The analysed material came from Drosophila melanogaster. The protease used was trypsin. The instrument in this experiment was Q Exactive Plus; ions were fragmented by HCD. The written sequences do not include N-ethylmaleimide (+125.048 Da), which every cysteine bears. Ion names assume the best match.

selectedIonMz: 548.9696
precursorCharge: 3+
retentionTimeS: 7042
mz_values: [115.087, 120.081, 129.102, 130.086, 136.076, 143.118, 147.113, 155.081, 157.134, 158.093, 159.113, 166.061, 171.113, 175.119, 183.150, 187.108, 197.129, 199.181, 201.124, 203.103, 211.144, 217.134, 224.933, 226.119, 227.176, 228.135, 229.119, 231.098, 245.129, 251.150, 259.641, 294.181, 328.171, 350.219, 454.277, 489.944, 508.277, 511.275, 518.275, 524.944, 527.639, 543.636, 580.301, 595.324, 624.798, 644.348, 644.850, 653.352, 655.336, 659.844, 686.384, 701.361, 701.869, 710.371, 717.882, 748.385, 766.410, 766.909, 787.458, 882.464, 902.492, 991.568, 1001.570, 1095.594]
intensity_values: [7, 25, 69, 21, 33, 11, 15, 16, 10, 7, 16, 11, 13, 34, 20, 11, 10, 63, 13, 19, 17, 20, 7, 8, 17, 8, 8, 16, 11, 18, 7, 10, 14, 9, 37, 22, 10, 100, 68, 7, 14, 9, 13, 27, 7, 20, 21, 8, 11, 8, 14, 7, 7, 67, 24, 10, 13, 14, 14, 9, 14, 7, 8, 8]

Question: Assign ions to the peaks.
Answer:
m/z 175.119: y1
m/z 518.275: y4
m/z 259.641: y4 2+
m/z 655.336: y5
m/z 328.171: y5 2+
m/z 580.301: y9 2+
m/z 644.348: y10 2+
m/z 717.882: y11 2+
m/z 766.410: y12 2+
m/z 511.275: y12 3+
m/z 211.144: b2
m/z 158.093: y1-NH3
m/z 454.277: y4-CH4SO
m/z 1095.594: y9-CH4SO
m/z 183.150: a2
m/z 527.639: p-CH4SO 3+
m/z 120.081: F immonium
m/z 136.076: Y immonium
m/z 644.850: y10 2+ isotope
m/z 766.909: y12 2+ isotope

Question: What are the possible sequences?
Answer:
  LPFKEVYLHPM[Oxidation]VR | firm